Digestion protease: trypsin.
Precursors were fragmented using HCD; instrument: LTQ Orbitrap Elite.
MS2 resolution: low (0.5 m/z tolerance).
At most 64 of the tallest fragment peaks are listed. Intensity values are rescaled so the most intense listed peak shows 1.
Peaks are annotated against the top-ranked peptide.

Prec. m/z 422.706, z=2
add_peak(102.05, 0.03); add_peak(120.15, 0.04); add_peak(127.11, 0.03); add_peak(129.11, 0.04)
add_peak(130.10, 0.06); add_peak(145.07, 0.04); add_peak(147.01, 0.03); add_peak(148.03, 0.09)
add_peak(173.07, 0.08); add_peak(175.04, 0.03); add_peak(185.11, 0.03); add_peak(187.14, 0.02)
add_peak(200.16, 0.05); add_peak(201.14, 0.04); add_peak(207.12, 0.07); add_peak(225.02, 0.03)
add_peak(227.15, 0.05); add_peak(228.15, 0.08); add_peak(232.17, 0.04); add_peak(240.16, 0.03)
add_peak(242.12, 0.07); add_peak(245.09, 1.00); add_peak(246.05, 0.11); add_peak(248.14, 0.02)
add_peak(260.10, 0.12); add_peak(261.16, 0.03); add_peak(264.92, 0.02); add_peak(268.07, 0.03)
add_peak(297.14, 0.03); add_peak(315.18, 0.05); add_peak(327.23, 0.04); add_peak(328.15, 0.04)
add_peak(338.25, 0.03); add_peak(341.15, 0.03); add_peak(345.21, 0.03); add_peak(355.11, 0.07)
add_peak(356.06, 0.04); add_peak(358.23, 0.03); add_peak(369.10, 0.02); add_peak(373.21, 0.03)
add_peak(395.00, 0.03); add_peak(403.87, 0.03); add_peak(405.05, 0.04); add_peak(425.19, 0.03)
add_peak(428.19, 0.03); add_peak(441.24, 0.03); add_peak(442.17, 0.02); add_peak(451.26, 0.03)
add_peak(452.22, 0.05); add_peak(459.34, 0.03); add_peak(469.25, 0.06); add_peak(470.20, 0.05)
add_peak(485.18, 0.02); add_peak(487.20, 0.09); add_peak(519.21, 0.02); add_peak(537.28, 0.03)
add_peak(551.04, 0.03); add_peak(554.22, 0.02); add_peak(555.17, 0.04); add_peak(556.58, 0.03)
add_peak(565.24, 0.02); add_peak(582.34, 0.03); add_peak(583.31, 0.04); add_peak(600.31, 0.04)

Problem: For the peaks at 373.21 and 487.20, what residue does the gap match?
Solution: The gap amounts to 113.99; the matching residue is asparagine (N) at residue mass 114.04.

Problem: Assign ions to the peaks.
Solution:
m/z 148.03: y1 +E
m/z 245.09: y2 +P
m/z 358.23: y3 +I
m/z 173.07: b2 +DG
m/z 260.10: b3 +S
m/z 373.21: b4 +L
m/z 487.20: b5 +N
m/z 600.31: b6 +I
m/z 227.15: y2-H2O
m/z 242.12: b3-H2O
m/z 355.11: b4-H2O
m/z 469.25: b5-H2O
m/z 583.31: b6-NH3
m/z 145.07: a2
m/z 232.17: a3

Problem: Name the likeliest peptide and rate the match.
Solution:
1. DGSLNIPE, very high, 99%

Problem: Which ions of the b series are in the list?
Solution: b2, b3, b4, b5 and b6.

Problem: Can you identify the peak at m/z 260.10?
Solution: The peak at m/z 260.10 comes from b3, that is, the first 3 residues (DGS), charge 1+.

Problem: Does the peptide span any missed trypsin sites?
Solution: Missed cleavages: none.

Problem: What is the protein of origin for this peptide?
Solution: Glucanase (Ccel_0732, B8I7V4, Ruminiclostridium cellulolyticum), residues 414 to 421 (not unique: other genes encoding it, 1).